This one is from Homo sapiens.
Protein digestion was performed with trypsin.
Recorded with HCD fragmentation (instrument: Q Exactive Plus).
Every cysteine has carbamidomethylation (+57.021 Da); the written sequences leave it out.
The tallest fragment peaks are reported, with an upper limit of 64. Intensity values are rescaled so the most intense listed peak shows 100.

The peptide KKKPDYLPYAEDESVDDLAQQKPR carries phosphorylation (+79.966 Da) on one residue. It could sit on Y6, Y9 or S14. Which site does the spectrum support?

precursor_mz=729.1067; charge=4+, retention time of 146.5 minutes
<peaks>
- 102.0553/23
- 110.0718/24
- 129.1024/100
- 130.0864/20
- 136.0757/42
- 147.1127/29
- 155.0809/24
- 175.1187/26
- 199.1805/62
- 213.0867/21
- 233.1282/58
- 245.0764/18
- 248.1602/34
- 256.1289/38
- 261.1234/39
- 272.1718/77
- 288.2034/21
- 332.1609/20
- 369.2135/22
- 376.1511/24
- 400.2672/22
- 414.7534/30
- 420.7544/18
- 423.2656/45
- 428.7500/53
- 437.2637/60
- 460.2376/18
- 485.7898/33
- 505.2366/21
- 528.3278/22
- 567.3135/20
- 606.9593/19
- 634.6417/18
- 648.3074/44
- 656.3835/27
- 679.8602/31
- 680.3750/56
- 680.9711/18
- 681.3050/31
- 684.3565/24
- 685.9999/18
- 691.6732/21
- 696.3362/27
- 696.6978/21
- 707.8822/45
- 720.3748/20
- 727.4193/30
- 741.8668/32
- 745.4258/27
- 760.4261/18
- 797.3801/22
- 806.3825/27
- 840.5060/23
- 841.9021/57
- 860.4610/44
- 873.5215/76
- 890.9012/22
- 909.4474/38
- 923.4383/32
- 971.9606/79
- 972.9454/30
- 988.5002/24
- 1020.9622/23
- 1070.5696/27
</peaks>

A modification at S14 accounts for b9^2 at 567.3135 and y15^2 at 890.9012, whereas one at Y9 does not. Ion(s) b7^2 at 437.2637, b8^2 at 485.7898 and b7 at 873.5215: match for S14, no match for Y6. The modification is located at S14, i.e. KKKPDYLPYAEDES[+79.9663]VDDLAQQKPR.

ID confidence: very high
Peak identities: 129.1024 (b2^2), 971.9606 (y17-98^2), 272.1718 (y2), 873.5215 (b7), 437.2637 (b7^2), 233.1282 (internal PY-28), 841.9021 (y15-98^2), 428.7500 (b7-17^2), 136.0757 (immonium Y), 261.1234 (internal PY), 485.7898 (b8^2), 741.8668 (y13-98^2), 923.4383 (y16-98^2), 681.3050 (y17^3 iso1), 727.4193 (y6), 806.3825 (y14-98^2), 656.3835 (y5), 1070.5696 (y9), 175.1187 (y1), 376.1511 (internal PDY), 684.3565 (y12-98^2), 840.5060 (y7), 1020.9622 (y17^2), 102.0553 (immonium E), 528.3278 (y4), 890.9012 (y15^2), 400.2672 (y3), 213.0867 (internal PD), 567.3135 (b9^2), 332.1609 (internal PYA), 680.9711 (y17^3), 420.7544 (y7^2), 760.4261 (b6), 245.0764 (internal ED)